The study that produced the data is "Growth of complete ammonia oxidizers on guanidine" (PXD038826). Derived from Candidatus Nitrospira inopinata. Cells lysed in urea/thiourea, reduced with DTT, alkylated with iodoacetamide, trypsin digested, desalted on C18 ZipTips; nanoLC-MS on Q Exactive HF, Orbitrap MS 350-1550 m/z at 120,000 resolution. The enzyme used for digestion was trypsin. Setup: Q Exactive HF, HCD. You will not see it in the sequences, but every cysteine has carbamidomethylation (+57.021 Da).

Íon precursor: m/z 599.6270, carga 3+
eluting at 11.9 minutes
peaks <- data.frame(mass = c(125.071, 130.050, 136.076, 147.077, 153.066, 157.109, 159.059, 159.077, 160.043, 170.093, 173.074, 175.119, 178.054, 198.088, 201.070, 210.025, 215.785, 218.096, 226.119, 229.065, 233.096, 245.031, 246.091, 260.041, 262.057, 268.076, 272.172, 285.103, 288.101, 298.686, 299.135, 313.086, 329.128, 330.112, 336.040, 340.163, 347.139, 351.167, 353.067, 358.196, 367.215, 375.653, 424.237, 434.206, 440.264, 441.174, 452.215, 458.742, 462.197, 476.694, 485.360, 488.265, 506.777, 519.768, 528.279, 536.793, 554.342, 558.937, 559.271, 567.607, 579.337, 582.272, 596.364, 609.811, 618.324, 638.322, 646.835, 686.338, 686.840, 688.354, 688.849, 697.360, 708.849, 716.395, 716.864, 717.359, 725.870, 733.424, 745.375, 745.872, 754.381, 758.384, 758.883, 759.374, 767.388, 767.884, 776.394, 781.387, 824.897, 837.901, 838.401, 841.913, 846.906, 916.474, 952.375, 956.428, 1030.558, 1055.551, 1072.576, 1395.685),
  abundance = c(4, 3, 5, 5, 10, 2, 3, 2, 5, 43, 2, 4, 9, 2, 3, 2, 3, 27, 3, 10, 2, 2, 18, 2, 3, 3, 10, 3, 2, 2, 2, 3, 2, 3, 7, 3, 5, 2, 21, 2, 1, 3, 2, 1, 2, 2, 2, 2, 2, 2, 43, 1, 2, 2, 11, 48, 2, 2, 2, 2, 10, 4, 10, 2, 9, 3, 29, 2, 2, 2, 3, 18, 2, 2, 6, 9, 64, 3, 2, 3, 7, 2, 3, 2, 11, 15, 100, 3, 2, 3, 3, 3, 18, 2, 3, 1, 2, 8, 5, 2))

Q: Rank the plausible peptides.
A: NMTGTGYPQNHPARPR (confident)

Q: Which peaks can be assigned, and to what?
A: 136.076 immonium Y; 157.109 y1-H2O; 159.077 int. TG; 175.119 y1; 218.096 a2; 226.119 int. PQ; 229.065 b2-NH3; 233.096 int. MT; 246.091 b2; 272.172 y2; 298.686 y5 2+; 329.128 b3-H2O; 330.112 b3-NH3; 340.163 int. PQN; 347.139 b3; 367.215 y6 2+; 424.237 y7 2+; 488.265 y8 2+; 528.279 y9-NH3 2+; 536.793 y9 2+; 579.337 y5-NH3; 596.364 y5; 609.811 y10-NH3 2+; 618.324 y10 2+; 638.322 y11-NH3 2+; 646.835 y11 2+; 688.354 y12-H2O 2+; 688.849 y12-NH3 2+; 697.360 y12 2+; 716.395 y6-NH3; 716.864 y13-H2O 2+; 717.359 y13-NH3 2+; 725.870 y13 2+; 733.424 y6; 767.388 y14-H2O 2+; 767.884 y14-NH3 2+; 776.394 y14 2+; 841.913 y15 2+; 1055.551 y9-NH3; 1072.576 y9

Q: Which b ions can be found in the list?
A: b2 and b3.